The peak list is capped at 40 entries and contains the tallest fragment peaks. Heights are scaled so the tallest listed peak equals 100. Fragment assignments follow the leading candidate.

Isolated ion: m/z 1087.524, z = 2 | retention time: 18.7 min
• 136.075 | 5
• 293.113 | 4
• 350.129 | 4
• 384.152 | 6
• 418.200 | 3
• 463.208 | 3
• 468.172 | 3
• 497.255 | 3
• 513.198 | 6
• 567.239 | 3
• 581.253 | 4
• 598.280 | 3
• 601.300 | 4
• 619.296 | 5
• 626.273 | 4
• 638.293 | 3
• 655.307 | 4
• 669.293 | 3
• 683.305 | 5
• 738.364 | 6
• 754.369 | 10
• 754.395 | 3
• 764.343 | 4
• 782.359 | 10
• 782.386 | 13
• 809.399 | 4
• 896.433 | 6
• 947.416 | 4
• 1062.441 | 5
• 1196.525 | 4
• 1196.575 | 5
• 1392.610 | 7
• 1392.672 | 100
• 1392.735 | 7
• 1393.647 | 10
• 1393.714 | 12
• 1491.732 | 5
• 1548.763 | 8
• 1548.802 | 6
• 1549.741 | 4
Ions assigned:
- 738.36: y6
- 809.40: y7
- 896.43: y8
- 1196.58: y10
- 1392.67: y12
- 1491.73: y13
- 1548.76: y14
- 384.15: b3
- 513.20: b4
- 626.27: b5
- 683.31: b6
- 782.36: b7
- 598.28: a5
- 655.31: a6
- 754.37: a7
- 293.11: internal-YE
- 136.08: Imm-Y
Candidate peptides:
  YGYELGVPVNWSAYEDIAK, 0.99
Chemical formula: C102H144N22O31
Bonds covered: 9 of 18
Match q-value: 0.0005
Measured neutral mass: 2173.033 Da

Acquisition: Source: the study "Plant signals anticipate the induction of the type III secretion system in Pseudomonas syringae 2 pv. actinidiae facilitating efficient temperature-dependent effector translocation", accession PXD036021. organism=Pseudomonas syringae. Recorded for this sample: material: culture supernatant (secretome); medium: hrp-inducing minimal medium (HIM). Protein cleavage by trypsin. Run on TripleTOF 5600.